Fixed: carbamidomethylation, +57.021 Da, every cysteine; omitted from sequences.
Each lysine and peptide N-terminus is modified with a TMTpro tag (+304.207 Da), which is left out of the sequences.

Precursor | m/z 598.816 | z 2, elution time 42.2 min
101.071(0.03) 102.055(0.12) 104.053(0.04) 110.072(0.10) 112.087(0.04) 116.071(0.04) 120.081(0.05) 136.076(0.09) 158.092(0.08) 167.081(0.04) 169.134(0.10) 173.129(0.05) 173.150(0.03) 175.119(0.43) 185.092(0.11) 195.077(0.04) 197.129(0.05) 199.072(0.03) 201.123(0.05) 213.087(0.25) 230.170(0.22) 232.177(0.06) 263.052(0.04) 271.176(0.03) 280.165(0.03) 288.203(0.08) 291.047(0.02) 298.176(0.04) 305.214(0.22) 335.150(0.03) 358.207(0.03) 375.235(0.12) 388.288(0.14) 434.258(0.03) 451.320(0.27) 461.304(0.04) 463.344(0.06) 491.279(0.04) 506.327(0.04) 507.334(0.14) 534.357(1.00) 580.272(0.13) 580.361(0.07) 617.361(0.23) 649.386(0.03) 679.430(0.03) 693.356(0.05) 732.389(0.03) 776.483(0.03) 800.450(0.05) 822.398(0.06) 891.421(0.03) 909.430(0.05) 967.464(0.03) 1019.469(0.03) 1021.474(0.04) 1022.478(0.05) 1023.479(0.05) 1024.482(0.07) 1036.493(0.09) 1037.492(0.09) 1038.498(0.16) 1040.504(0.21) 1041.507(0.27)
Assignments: 175.119 y1 +R | 288.203 y2 +I | 375.235 y3 +S | 617.361 y5 +LE | 732.389 y6 +D | 580.272 b2 +CD | 693.356 b3 +L | 822.398 b4 +E | 909.430 b5 +S | 158.092 y1-NH3 | 271.176 y2-NH3 | 358.207 y3-NH3 | 891.421 b5-H2O | 102.055 imm. E | 112.087 imm. R-NH3 | 305.214 intact tag
Suggested sequence: CDLESIR, secure, 99%
Formula: C43[13C]7H86N12[15N]2O17S | Calculated mass: 1195.6192 Da | Matched intensity: 28% | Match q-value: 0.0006 | Precursor neutral mass: 1195.617 Da | Order not fixed by the main ion series: none

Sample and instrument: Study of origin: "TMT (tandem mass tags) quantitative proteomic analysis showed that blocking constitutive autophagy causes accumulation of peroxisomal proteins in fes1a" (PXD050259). Sample source (organism): Arabidopsis thaliana. Conditions of this sample: material: seedlings; medium: MS solid medium. The protease here was trypsin. Mass spectrometer Q Exactive HF, fragmentation HCD.